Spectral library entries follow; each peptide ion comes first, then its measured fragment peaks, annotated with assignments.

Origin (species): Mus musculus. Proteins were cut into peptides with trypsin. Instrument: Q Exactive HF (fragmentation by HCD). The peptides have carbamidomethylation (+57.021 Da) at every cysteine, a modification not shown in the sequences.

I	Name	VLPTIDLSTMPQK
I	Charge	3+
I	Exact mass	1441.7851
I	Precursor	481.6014
101.071;5 Imm-Q
102.056;6
104.053;16 Imm-M
110.071;17
115.087;8
116.071;6
120.081;9
129.065;6
129.102;42 y1-H2O
130.086;9 y1-NH3
136.075;6
143.082;5
147.113;15 y1
166.113;5
171.113;21
175.119;11
181.097;24
183.113;6
185.165;71 a2
187.144;7
195.112;7
199.108;26
200.139;19
201.123;7
205.100;5
213.160;24 b2
215.139;8
226.118;33
228.134;8
229.119;7
258.144;7 y2-NH3
275.172;5 y2
280.169;6
294.181;9
303.944;14
330.167;6 internal TID
337.186;11
345.690;12
354.216;5 y3-H2O
372.224;100 y3
381.208;10
409.207;6
427.218;62 internal PTID
485.254;5 y4-H2O
503.265;18 y4
512.307;6
540.303;9 internal PTIDL
542.308;8
566.299;6
588.282;8
589.299;9
591.305;7
604.312;20 y5
638.298;9
655.317;7
691.346;33 y6
693.346;6
736.427;9
804.423;7 y7
919.452;12 y8
1032.535;10 y9
1033.520;6
1099.502;5
1133.590;8 y10
Certainty: secure